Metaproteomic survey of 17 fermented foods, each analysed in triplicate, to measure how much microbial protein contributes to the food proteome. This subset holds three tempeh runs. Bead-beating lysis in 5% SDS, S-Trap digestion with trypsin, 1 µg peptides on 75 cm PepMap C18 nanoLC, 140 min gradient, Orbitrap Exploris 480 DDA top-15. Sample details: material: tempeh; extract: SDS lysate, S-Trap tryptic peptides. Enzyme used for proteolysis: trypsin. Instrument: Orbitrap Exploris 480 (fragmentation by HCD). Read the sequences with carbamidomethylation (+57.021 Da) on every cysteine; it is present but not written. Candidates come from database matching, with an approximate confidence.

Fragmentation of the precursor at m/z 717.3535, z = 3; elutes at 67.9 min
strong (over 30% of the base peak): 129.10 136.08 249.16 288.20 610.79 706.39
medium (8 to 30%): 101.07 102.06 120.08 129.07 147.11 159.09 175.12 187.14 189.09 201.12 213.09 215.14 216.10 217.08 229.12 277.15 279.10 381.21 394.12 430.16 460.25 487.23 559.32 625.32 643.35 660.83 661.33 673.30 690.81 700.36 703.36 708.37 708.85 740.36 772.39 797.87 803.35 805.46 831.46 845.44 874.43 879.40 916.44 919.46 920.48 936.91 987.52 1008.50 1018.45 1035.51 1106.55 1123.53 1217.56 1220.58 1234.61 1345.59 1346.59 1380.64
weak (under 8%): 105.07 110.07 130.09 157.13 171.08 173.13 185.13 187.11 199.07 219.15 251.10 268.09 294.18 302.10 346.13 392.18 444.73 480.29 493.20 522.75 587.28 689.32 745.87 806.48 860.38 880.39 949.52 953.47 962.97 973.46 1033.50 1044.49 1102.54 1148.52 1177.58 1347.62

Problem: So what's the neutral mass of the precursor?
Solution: It comes to 2149.039 Da, via (m/z − 1.00728) × 3.

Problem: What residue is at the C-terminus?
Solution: R, that is, arginine.

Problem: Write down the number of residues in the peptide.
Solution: Residues: 20.

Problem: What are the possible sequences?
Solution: TDESKQNIGAADDVFVGDIR [99%]

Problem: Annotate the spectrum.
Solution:
101.07 immonium Q
102.06 immonium E
120.08 immonium F
175.12 y1
189.09 a2
199.07 b2-H2O
217.08 b2
288.20 y2
302.10 internal-ADD
346.13 b3
460.25 y4
487.23 b9 2+
522.75 b10 2+
559.32 y5
673.30 b13 2+
689.32 b6
706.39 y6
803.35 b7
805.46 y7
916.44 b8
920.48 y8
973.46 b9
1035.51 y9
1044.49 b10
1106.55 y10
1177.58 y11
1234.61 y12
1345.59 b13
Further peaks fit a co-eluting peptide: LTPDYDALDVANK, charge 2, m/z 717.86; its peaks: y1 147.11, b2 215.14, y8 845.44, y9 1008.50, y10 1123.53, y11 1220.58